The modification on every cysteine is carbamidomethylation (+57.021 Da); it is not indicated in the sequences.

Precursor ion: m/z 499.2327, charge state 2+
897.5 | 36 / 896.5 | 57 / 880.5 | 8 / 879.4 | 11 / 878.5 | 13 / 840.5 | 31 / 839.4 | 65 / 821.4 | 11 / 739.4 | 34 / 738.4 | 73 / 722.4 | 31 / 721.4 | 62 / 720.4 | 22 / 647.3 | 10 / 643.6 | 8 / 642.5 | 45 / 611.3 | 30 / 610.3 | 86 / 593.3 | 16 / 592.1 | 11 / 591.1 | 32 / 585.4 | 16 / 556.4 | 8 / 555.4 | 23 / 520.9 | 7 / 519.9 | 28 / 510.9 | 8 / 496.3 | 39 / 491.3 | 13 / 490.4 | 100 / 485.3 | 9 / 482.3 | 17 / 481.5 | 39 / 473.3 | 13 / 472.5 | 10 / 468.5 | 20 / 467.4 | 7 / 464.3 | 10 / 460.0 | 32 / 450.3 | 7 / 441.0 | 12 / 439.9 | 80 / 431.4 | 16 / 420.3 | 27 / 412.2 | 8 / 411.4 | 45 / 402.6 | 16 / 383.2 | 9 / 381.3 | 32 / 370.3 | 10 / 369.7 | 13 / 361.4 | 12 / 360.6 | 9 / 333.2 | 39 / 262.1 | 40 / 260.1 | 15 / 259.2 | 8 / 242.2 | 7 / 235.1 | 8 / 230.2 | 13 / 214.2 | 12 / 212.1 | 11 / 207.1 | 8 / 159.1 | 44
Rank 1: TGTQNYADK
Assignment confidence: almost certain, 99%
Modified residues: none; Calculated monoisotopic mass: 996.4512 Da; Error: -0.4 ppm; Matched intensity: 50%; Cleavages seen: 7 of 8; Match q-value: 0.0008
Identified fragments: 262.1 -> y2, 333.2 -> y3, 496.3 -> y4, 610.3 -> y5, 738.4 -> y6, 839.4 -> y7, 420.3 -> y7++, 896.5 -> y8, 159.1 -> b2, 260.1 -> b3, 593.3 -> y5-NH3, 720.4 -> y6-H2O, 821.4 -> y7-H2O, 878.5 -> y8-H2O, 242.2 -> b3-H2O, 485.3 -> b5-NH3, 647.3 -> b6-H2O, 490.4 -> prec-H2O++, 611.3 -> y5 iso1, 739.4 -> y6 iso1, 840.5 -> y7 iso1, 897.5 -> y8 iso1

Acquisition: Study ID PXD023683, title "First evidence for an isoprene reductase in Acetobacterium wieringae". Experimental condition: organism: enrichment culture (Acetobacterium wieringae and Comamonas sp.); material: cells; medium: H2/bicarbonate minimal medium; treatment: isoprene; time: 10 days. The proteins underwent trypsin digestion. Instrument and fragmentation method: Orbitrap Fusion Lumos, HCD. Fragment tolerance: 0.5 m/z.